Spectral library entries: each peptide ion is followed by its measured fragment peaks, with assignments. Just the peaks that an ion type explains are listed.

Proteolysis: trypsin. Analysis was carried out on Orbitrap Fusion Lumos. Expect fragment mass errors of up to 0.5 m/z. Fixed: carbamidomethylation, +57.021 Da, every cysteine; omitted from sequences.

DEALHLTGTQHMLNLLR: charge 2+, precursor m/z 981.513
110.1:999 = H immonium
175.0:537 = y1
217.1:169 = a2
245.1:482 = b2
288.3:201 = y2
316.2:696 = b3
401.3:212 = y3 or a4
566.3:751 = b5
567.3:364 = b5+i
651.5:259 = a6
679.5:258 = b6
767.8:629 = y13^2
896.6:283 = y7
1182.7:226 = y10
1283.7:305 = y11
Probability: 0.99